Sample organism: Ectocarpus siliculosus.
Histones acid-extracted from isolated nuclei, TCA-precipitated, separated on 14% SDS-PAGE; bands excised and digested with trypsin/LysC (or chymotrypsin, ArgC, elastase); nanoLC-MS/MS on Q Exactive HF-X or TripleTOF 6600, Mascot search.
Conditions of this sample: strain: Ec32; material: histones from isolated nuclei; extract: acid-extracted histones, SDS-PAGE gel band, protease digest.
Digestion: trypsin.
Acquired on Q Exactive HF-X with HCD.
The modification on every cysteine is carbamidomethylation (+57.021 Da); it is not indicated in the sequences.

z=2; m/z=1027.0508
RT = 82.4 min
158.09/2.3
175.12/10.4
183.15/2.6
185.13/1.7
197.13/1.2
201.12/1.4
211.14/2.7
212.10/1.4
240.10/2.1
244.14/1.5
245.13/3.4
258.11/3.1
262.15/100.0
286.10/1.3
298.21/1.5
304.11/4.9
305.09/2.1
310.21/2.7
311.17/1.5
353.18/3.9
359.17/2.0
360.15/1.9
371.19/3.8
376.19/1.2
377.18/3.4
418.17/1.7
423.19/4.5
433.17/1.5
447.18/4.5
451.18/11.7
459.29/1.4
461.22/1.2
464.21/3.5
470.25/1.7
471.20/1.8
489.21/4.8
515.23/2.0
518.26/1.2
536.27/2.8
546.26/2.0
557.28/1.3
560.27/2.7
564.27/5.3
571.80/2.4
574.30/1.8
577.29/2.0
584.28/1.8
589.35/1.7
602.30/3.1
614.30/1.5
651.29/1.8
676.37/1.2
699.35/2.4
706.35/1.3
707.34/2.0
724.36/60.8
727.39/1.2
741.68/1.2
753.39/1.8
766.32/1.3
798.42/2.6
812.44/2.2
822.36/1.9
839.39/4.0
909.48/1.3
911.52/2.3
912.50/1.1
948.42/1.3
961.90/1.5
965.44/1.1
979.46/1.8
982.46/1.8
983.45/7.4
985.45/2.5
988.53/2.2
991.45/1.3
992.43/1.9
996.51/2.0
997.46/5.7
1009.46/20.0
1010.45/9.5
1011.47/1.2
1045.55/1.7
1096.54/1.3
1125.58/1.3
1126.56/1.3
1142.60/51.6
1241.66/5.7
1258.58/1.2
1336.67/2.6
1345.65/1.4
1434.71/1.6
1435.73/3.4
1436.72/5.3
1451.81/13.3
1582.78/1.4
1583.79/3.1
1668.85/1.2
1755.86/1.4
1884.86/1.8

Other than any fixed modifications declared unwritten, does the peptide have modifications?
Nope.

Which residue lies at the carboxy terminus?
Arginine [R].

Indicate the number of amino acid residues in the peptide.
21 residues in total.

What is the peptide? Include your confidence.
LALSGCPIVPGPGSASPFGLR (confident, 99%)

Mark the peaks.
175.12: y(1), 589.35: y(5), 676.37: y(6), 988.53: y(10), 1045.55: y(11), 1142.60: y(12), 571.80: y(12)++, 1241.66: y(13), 1451.81: y(15), 1668.85: y(17), 185.13: b(2), 298.21: b(3), 602.30: b(6), 699.35: b(7), 812.44: b(8), 911.52: b(9), 158.09: y(1)-NH3, 1125.58: y(12)-NH3, 584.28: b(6)-H2O, 574.30: a(6), 212.10: internal-GPG, 305.09: internal-SGC, 310.21: internal-PIV

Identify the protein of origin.
Lysophospholipase, monoglyceride lipase (Esi_0042_0053, D7G0W7), residues 191 to 211.

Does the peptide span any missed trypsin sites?
No missed sites.

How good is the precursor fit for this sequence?
The calculated m/z comes out at 1027.0486, for an error of +2.1 ppm.

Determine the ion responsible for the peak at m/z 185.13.
m/z 185.13 is identified as b(2), representing the first 2 residues (LA), charge 1+.